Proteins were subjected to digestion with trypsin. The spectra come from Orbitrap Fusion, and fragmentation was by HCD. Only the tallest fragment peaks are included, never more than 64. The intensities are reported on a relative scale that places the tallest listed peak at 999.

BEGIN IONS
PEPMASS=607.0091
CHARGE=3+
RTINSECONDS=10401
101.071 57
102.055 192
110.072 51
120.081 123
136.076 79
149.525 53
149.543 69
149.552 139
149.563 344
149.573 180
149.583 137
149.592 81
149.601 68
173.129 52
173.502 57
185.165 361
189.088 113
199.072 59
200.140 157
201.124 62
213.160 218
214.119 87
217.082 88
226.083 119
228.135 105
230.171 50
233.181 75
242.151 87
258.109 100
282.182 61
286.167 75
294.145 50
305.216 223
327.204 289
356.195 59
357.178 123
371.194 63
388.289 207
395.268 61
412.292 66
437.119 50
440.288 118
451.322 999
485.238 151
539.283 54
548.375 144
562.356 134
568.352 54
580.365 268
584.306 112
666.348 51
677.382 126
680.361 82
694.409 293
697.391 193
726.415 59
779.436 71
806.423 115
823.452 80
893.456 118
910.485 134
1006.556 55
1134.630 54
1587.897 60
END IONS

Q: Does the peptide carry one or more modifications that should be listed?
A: Yes (a TMTpro tag on K13).

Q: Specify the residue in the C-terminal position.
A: Lysine, i.e. K.

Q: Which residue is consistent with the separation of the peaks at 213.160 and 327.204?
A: Delta = 114.044; match: asparagine (N) (residue mass 114.043).

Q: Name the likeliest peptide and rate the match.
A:
  IVNLQEVLSENEK[+304.2071] [0.99]

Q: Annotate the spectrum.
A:
m/z 451.32: y1
m/z 580.37: y2
m/z 694.41: y3
m/z 823.45: y4
m/z 910.49: y5
m/z 213.16: b2
m/z 327.20: b3
m/z 440.29: b4
m/z 568.35: b5
m/z 697.39: b6
m/z 562.36: y2-H2O
m/z 677.38: y3-NH3
m/z 806.42: y4-NH3
m/z 893.46: y5-NH3
m/z 680.36: b6-NH3
m/z 779.44: b7-NH3
m/z 185.17: a2
m/z 412.29: a4
m/z 173.13: int LS-CO
m/z 189.09: int SE-CO
m/z 199.07: int SE-H2O
m/z 200.14: int NL-CO
m/z 201.12: int LS
m/z 214.12: int VN
m/z 217.08: int SE
m/z 228.14: int NL
m/z 242.15: int LQ
m/z 258.11: int QE
m/z 356.20: int NLQ
m/z 357.18: int QEV
m/z 371.19: int LQE
m/z 485.24: int NLQE
m/z 101.07: imm Q
m/z 102.06: imm E
m/z 305.22: cleaved tag

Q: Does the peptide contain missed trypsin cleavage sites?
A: None present.

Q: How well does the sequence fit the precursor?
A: The mass error is -0.3 ppm, as the calculated m/z is 607.0093.

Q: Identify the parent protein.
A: Structural maintenance of chromosomes protein 2 (Smc2, Q8CG48), residues 260 to 272.